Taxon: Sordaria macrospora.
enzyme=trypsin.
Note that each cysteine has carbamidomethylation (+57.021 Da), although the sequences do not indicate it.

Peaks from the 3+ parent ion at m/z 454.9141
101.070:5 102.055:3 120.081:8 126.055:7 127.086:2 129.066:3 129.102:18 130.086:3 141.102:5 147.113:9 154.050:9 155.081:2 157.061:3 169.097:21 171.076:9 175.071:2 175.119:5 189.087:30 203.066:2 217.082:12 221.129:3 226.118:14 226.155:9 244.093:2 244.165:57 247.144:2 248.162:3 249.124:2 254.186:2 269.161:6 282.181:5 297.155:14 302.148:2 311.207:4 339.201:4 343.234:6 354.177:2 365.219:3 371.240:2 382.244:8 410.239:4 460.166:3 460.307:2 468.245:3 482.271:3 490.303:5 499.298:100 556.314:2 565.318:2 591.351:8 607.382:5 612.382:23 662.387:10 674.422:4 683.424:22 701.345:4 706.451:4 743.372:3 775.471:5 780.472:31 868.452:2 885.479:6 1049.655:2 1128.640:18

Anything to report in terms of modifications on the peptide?
Modifications to report: none.

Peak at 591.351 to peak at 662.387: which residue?
For a gap of 71.036, the match is alanine (A), with residue mass 71.037.

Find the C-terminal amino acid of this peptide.
K, that is, lysine.

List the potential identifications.
SEQDKLATFVPK, 0.99

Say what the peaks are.
mz,ion
101.070,imm Q
102.055,imm E
120.081,imm F
129.102,y1-18
130.086,y1-17
147.113,y1
189.087,a2
217.082,b2
226.155,y2-18
244.165,y2
343.234,y3
460.166,b4
490.303,y4
565.318,y10-17^2+
591.351,y5
662.387,y6
701.345,b6
775.471,y7
1128.640,y10-18
Likely interfering peptide: AGPAIPNLR, 2+, precursor 454.77. Ions: b2 129.066, y1 175.119, b3 226.118, b4 297.155, b5 410.239, y4 499.298, y5 612.382, y6 683.424, y7 780.472